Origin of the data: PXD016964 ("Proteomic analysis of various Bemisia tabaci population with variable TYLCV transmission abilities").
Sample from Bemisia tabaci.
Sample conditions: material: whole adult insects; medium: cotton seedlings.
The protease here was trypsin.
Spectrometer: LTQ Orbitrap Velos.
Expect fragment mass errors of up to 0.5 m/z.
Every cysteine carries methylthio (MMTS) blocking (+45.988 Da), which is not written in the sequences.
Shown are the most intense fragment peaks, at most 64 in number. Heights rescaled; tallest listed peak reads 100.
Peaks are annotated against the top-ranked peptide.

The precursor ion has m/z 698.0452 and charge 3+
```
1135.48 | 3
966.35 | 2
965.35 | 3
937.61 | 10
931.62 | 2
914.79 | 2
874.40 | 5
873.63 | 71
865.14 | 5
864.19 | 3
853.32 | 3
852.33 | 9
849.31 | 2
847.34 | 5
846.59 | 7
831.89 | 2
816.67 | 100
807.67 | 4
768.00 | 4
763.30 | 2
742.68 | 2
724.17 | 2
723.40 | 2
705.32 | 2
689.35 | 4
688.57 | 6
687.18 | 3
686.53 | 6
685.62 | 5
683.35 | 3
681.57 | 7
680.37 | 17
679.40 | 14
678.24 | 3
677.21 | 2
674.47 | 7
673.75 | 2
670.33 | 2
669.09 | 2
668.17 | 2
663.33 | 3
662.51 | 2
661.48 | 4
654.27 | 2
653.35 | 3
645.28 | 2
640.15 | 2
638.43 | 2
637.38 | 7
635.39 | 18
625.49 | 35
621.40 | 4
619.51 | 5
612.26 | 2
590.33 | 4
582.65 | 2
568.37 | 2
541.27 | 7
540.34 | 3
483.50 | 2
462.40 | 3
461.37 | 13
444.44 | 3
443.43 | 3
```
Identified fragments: {"y4 or b4": 461.37, "y10^2": 568.37, "y5": 590.33, "y6": 705.32, "y14^2": 768.00, "y15^2 or b15^2": 816.67, "y7 or b16^2": 852.33, "y16^2": 873.63, "y17^2": 937.61}
Top hit: AFKNPTANLGLIFDEASKR (99%)
Modifications: none
Molecular formula: C94H150N26O28
Monoisotopic mass: 2091.1113 Da
Precursor error: +1.2 ppm
From protein: Very long-chain specific acyl-CoA dehydrogenase, mitochondrial (BEMITA_LOCUS10862, A0A9P0ADV2)
Measured neutral mass: 2091.114 Da